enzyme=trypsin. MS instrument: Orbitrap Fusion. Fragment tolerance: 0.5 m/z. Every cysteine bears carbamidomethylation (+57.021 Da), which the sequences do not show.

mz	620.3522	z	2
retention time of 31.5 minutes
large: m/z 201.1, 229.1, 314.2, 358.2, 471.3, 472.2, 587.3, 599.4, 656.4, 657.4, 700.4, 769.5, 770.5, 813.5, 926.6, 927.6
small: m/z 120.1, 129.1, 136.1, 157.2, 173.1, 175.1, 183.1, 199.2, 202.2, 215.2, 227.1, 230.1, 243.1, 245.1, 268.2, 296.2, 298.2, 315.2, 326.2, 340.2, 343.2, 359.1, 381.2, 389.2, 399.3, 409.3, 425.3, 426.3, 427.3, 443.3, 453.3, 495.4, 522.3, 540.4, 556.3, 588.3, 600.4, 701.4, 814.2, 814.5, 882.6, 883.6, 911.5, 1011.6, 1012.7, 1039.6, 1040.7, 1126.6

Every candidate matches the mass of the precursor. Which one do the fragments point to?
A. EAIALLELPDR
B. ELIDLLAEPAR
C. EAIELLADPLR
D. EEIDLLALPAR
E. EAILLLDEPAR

E fits best. b and y ions matched to peaks: 6 for A, 7 for B, 8 for C, 3 for D and 12 for E.

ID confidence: 99%
Peaks accounted for: y1 at 175.1 | y3 at 343.2 | y4 at 472.2 | y5 at 587.3 | y6 at 700.4 | y7 at 813.5 | y8 at 926.6 | y9 at 1039.6 | b2 at 201.1 | b3 at 314.2 | b4 at 427.3 | b5 at 540.4 | y1-H2O at 157.2 | y2-NH3 at 229.1 | y3-NH3 at 326.2 | b2-H2O at 183.1 | b3-H2O at 296.2 | b4-H2O at 409.3 | b5-H2O at 522.3 | a2 at 173.1 | a4 at 399.3 | y5+i at 588.3 | y6+i at 701.4 | y8+i at 927.6 | y9+i at 1040.7